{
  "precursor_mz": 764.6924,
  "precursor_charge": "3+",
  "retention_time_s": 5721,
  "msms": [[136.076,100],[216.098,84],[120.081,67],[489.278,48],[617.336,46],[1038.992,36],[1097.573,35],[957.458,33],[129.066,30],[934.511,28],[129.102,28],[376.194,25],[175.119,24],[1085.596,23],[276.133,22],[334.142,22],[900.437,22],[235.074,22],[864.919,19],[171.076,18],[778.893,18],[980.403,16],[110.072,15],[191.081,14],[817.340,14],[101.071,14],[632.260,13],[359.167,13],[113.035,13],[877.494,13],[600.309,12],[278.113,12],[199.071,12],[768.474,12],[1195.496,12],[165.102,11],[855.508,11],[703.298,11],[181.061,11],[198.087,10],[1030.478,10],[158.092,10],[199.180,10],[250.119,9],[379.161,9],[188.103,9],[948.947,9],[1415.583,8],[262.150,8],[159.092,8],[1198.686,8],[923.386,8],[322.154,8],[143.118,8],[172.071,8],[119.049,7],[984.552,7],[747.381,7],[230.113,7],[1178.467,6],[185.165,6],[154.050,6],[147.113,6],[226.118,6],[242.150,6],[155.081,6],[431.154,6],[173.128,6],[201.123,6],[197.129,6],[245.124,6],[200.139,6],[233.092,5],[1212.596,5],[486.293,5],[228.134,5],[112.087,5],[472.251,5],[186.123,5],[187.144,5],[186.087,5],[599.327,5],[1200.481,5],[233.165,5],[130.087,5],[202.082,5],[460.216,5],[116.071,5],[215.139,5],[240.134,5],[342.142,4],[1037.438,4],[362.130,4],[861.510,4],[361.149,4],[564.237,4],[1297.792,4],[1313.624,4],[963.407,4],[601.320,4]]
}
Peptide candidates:
- TNYNAGDRSTDYGIFQINSR - 99%
Modified residues: none
Molecular formula: C97H146N30O35
Calculated mass: 2291.0567 Da
Protein: Lysozyme C (LYZ, P61626)
Protein positions: 61-80
Organism: Homo sapiens
Precursor neutral mass: 2291.055 Da
Order taken from the database: T1-N2, G6-D7, R8-T10, I14-F15
Annotated peaks: 101.071 [immonium Q]; 112.087 [immonium R-NH3]; 120.081 [immonium F]; 129.066 [internal AG]; 136.076 [immonium Y]; 158.092 [y1-NH3]; 175.119 [y1]; 186.087 [internal NA]; 188.103 [a2]; 198.087 [b2-H2O]; 199.071 [b2-NH3]; 200.139 [internal IN-CO]; 202.082 [internal NS]; 216.098 [b2]; 228.134 [internal IN]; 242.150 [internal QI]; 245.124 [y2-NH3]; 250.119 [internal NY-CO]; 262.150 [y2]; 276.133 [internal FQ]; 278.113 [internal NY]; 359.167 [y3-NH3]; 361.149 [b3-H2O]; 362.130 [b3-NH3]; 376.194 [y3]; 379.161 [b3]; 460.216 [internal DRST]; 472.251 [y4-NH3]; 489.278 [y4]; 564.237 [b5]; 599.327 [y5-H2O]; 600.309 [y5-NH3]; 617.336 [y5]; 747.381 [y6-NH3]; 778.893 [y13 2+]; 864.919 [y15 2+]; 877.494 [y7]; 900.437 [y16 2+]; 934.511 [y8]; 948.947 [y17-NH3 2+]; 957.458 [y17 2+]; 1030.478 [y18-NH3 2+]; 1038.992 [y18 2+]; 1097.573 [y9]; 1178.467 [b11-NH3]; 1195.496 [b11]; 1212.596 [y10]; 1415.583 [b13]

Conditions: The sample material stems from Homo sapiens. Experimental condition: material: peripheral blood mononuclear cells; treatment: inflammatory stimulation plus dexamethasone; extract: cytoplasmic proteins. For these spectra the fragmentation method was HCD.